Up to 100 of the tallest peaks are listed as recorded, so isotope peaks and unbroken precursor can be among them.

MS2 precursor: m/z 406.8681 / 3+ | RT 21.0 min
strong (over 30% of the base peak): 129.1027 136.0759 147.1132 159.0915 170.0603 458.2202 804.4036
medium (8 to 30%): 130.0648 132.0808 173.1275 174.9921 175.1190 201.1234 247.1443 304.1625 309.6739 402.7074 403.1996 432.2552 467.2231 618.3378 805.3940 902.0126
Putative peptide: WVEGEWKER (99%)
Molecular formula: C56H79N15O16
Calculated mass: 1217.5829 Da
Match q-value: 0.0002
Measured neutral mass: 1217.582 Da
Explained peaks: 159.0915 imm(W) | 175.1190 y1 | 304.1625 y2 | 309.6739 y4^2 | 402.7074 y6^2 | 432.2552 y3 | 458.2202 b7^2 | 467.2231 y7^2 | 618.3378 y4 | 804.4036 y6

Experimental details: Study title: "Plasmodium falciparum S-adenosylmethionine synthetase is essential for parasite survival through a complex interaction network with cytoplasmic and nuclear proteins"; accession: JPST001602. Sample conditions: organism: Plasmodium falciparum; strain: NF54; extract: streptavidin pull-down of biotinylated proteins; method: nanoLC-MS/MS Orbitrap Exploris 480 DDA positive mode. The proteins had been digested by trypsin. Fragmentation by HCD.